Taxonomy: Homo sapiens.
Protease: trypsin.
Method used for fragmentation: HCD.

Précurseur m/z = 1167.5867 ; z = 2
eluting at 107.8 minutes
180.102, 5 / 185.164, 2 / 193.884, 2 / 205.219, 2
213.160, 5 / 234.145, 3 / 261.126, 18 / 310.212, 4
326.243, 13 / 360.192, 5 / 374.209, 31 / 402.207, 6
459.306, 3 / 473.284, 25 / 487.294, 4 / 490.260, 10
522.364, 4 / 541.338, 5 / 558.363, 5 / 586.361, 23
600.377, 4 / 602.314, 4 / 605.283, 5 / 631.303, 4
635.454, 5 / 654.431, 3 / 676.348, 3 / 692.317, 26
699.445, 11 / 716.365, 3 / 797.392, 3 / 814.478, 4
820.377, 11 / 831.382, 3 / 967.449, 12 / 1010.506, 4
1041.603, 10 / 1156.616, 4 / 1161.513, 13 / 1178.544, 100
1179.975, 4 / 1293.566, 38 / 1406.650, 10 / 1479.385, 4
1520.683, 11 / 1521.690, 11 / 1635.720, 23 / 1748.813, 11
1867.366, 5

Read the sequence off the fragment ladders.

The 2+ precursor at m/z 1167.5867 corresponds to a neutral mass of 2333.159 Da.

y ions read from the C-terminal end; the starting point is water plus a proton (19.018):
y2 234.145: +215.127 = a gap consistent with K + S
y4 490.260: +256.115 = maybe Q + Q
y5 605.283: +115.023 = D
y6 692.317: +87.034 = S
y7 820.377: +128.060 = Q
y8 967.449: +147.072 = F
y10 1178.544: +211.095 = a gap consistent with N + P
y11 1293.566: +115.022 = D
y12 1406.650: +113.084 = L/I
y13 1520.683: +114.033 = N
y14 1635.720: +115.037 = D
y15 1748.813: +113.093 = L/I
Step from the last y ion to MH+: 585.35 = an unresolved gap

The b ladder begins at 1.007 (a proton) and is read from the N-terminus:
b2 213.160: +212.153 = a gap consistent with L/I + V
b3 326.243: +113.083 = L/I
b4 473.284: +147.041 = M(+15.99)
b5 586.361: +113.077 = L/I
b6 699.445: +113.084 = L/I
b7 814.478: +115.033 = D
b9 1041.603: +227.125 = a gap consistent with A + R, or L/I + N, or Q + V
b10 1156.616: +115.013 = D

Partial sequence: (212.153 Da)LM[+15.9949]LLDNLD(211.095 Da)FQSD(256.115 Da)(215.127 Da). L = Leu or Ile.

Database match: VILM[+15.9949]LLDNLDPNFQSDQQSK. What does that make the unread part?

212.153: VI, 212.152 by calculation
211.095: PN, 211.096 by calculation
256.115: QQ, 256.117 by calculation
215.127: SK, 215.127 by calculation
Peptide mass: 2333.157 Da (calculated).

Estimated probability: 0.99
Fragment annotation: 1178.54 (y10) | 1293.57 (y11) | 374.21 (internal ILM[+15.9949]) | 692.32 (y6) | 473.28 (b4) | 586.36 (b5) | 1635.72 (y14) | 261.13 (internal LM[+15.9949]) | 1161.51 (y10-NH3) | 326.24 (b3) | 967.45 (y8) | 1521.69 (y13 M+1) | 699.45 (b6) | 1748.81 (y15) | 1520.68 (y13) | 820.38 (y7) | 490.26 (y4) | 1041.60 (b9) | 1406.65 (y12) | 558.36 (a5) | 213.16 (b2) | 605.28 (y5) | 1156.62 (b10) | 487.29 (internal ILM[+15.9949]L) | 814.48 (b7) | 522.36 (b5-CH4SO) | 234.15 (y2) | 185.16 (a2)